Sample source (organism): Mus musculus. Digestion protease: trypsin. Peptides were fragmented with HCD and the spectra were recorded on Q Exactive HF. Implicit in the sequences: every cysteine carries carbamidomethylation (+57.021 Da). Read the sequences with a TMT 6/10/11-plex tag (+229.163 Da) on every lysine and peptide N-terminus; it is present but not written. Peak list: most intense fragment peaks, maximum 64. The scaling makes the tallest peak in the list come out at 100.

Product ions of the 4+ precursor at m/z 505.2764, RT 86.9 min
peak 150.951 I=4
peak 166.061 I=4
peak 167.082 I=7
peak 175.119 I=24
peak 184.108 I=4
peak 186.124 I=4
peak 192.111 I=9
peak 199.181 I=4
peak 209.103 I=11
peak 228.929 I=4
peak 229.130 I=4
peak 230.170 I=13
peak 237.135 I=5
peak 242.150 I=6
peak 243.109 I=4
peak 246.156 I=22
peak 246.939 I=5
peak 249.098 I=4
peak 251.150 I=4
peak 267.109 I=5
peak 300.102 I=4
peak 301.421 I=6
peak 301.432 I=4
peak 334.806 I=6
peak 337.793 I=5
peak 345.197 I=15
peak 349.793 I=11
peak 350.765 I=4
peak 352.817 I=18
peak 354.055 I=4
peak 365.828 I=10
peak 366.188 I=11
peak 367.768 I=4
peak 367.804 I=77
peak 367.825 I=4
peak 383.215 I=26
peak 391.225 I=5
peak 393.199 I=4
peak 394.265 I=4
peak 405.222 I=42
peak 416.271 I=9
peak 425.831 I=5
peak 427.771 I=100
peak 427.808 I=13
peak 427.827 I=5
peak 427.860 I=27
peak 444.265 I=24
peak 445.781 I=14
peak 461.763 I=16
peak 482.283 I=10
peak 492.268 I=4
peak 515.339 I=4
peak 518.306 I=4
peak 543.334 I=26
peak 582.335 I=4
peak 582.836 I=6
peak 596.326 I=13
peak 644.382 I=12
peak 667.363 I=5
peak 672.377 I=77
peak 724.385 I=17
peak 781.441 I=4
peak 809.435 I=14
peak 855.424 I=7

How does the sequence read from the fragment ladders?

Precursor: m/z 505.2764; charge: 4+; neutral mass: 2017.076 Da.

For the y series, read from the C-terminus and start from water plus a proton (19.018):
y1 175.119: +156.101 = R
y2 246.156: +71.037 = A
y3 383.215: +137.059 = H
y4 482.283: +99.068 = V
y5 596.326: +114.043 = N
y6 667.363: +71.037 = A
y7 724.385: +57.022 = G
y8 855.424: +131.039 = M
From the last y ion to the intact peptide (MH+): 1162.66 = unidentified residues

The b-ion series, read from the N-terminus, with a start of 1.007 (one proton):
b1 345.197: +344.190 = D with the terminal +229.16
b2 444.265: +99.068 = V
b3 543.334: +99.069 = V
b4 672.377: +129.043 = E
b5 809.435: +137.058 = H

From b 809.435, y 855.424 and the neutral mass: 354.23 = unidentified residues

Combined: DVVEH[gap 354.23]MGANVHAR. These steps give only the mass of each gap.

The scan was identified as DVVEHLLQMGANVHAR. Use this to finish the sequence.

354.23: LLQ, 354.227 by calculation
Whole peptide: calculated 2017.073 Da, measured 2017.076.

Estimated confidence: 99%
What each peak is:
175.12 → y1
192.11 → y3++
209.10 → int(HA)
229.13 → y2-NH3
230.17 → intact tag
237.14 → int(VH)
242.15 → int(LQ)
243.11 → int(GAN)
246.16 → y2
249.10 → int(EH-H2O)
251.15 → int(HL)
267.11 → int(EH)
345.20 → b1
383.22 → y3
405.22 → b5++
416.27 → a2
444.27 → b2
461.76 → b6++
482.28 → y4
515.34 → a3
518.31 → b7++
543.33 → b3
582.34 → b8++
582.84 → b8++ isotope
596.33 → y5
644.38 → a4
667.36 → y6
672.38 → b4
724.39 → y7
781.44 → a5
809.44 → b5
855.42 → y8